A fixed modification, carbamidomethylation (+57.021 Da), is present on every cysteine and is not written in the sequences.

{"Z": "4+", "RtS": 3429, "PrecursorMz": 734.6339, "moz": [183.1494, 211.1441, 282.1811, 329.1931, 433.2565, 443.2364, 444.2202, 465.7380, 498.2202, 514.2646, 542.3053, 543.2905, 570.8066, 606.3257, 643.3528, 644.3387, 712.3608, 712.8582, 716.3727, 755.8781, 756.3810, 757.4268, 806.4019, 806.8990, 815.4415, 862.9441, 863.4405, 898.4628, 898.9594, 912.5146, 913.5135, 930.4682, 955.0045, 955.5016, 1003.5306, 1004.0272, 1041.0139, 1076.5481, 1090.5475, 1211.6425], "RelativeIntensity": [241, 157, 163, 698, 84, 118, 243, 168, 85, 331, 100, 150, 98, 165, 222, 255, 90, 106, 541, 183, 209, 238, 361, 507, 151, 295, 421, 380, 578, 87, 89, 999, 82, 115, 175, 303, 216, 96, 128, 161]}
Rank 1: YRIPADVDPLAITSSLSSDGVLTVNGPR and a sodium ion in place of a proton (+21.982 Da), position not fixed by the fragments
Chance of being right: 90%
Source protein: Alpha-crystallin B chain (CRYAB, P02510); Position in protein: 122-149; Organism: Bos taurus; Observed mass: 2934.506 Da
What each peak is:
183.1494,internal IP-CO
211.1441,internal IP
282.1811,internal IPA
329.1931,y3
433.2565,b3
443.2364,y4
465.7380,b8++
498.2202,internal PADVD
514.2646,b9++
542.3053,y5
570.8066,b10++
606.3257,b11++
643.3528,y6
712.3608,y14++
712.8582,y14++ iso1
716.3727,b6
755.8781,y15++
756.3810,y15++ iso1
806.4019,y16++
806.8990,y16++ iso1
815.4415,b7
862.9441,y17++
863.4405,y17++ iso1
898.4628,y18++
898.9594,y18++ iso1
930.4682,b8
955.0045,y19++
955.5016,y19++ iso1
1003.5306,y20++
1004.0272,y20++ iso1
1041.0139,b20++
1090.5475,b21++
1211.6425,b11

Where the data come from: The material is from Bos taurus. Sample details: material: lens cortex (laser capture microdissected). The digest was prepared with trypsin. MS/MS on Q Exactive Plus, fragmentation by HCD.